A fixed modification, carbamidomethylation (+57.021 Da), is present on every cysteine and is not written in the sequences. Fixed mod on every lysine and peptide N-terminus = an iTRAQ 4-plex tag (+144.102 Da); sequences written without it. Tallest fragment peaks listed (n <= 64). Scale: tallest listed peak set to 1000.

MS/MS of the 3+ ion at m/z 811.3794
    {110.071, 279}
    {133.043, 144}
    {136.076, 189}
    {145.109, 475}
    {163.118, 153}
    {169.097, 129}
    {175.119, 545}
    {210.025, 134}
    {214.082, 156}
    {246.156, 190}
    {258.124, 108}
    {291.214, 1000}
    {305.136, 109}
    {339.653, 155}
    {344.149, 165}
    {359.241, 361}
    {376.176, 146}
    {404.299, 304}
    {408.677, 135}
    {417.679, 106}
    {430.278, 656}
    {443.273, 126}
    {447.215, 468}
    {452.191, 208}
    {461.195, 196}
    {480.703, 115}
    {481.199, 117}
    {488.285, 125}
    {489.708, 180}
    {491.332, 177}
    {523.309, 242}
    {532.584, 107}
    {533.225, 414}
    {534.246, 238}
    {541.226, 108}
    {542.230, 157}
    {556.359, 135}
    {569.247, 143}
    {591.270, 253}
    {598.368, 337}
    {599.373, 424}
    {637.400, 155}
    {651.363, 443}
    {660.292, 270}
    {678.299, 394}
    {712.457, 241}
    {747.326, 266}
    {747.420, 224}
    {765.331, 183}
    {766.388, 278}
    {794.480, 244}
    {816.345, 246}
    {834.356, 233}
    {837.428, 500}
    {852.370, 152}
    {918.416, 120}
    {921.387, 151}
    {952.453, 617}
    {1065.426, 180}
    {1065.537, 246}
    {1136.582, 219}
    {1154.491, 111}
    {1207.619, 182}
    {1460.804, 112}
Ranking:
  CAASGSSSSGSAAAALDADCSLK - 99%
Mods: only the fixed ones
Precursor mass error: -1.4 ppm
Intensity explained: 48%
Cleavages seen: 19 of 22
Measured neutral mass: 2431.116 Da
Ion assignments:
mz,ion
291.214,y1
952.453,y7
837.428,y6
145.109,intact tag
447.215,b3
651.363,y4
678.299,b6
404.299,y2
766.388,y5
660.292,b6-H2O
747.326,b7-H2O
591.270,b5
1065.537,y8
534.246,b4
834.356,b8-H2O
1136.582,y9
765.331,b7
1207.619,y10
491.332,y3
852.370,b8
921.387,b9-H2O
376.176,b2
133.043,C(cam) immonium
1154.491,b12
305.136,b1

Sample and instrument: The origin of the sample is Mus musculus. enzyme=trypsin. Acquired on Q Exactive.